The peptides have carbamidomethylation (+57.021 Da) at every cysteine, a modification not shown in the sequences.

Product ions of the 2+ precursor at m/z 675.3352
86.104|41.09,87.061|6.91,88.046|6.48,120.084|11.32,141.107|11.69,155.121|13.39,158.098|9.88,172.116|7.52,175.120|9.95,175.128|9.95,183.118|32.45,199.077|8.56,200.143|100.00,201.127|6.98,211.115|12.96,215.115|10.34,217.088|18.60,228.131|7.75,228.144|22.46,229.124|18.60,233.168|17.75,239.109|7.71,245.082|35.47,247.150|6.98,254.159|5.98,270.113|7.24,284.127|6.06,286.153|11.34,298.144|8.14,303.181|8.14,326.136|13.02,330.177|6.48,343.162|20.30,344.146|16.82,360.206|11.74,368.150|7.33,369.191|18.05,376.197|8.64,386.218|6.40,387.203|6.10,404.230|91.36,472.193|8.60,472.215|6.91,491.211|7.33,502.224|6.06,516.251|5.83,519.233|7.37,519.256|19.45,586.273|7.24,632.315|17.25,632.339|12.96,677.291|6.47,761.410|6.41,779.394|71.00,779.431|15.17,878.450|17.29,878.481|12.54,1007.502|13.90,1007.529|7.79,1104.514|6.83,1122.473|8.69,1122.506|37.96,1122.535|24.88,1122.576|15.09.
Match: NIDEVFIDTAGR - confident, 99%
Mass error: -4.8 ppm
Source protein: Signal recognition particle receptor FtsY (ftsY, O25458)
Location: 168-179
Species: Helicobacter pylori
Measured neutral mass: 1348.656 Da
Assignments:
200.143	a2
404.230	y4
779.394	y7
245.082	DE internal
1122.535	y10
343.162	b3
519.256	y5
217.088	DT internal
229.124	ID internal
344.146	DEV internal
326.136	b3-NH3
211.115	b2-NH3
632.339	y6
878.481	y8
286.153	y3-NH3
120.084	immonium F
215.115	y2-NH3
175.120	y1
158.098	y1-NH3
303.181	y3
1007.529	y9
228.131	b2
491.211	DEVF internal
201.127	ID-CO internal
247.150	VF internal
472.215	b4
1104.514	y10-H2O
761.410	y7-H2O
386.218	y4-H2O
387.203	y4-NH3
502.224	y5-NH3

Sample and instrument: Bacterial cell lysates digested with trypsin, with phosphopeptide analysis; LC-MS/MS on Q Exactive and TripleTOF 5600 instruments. Recorded for this sample: organism: Helicobacter pylori. Protein digestion was performed with trypsin.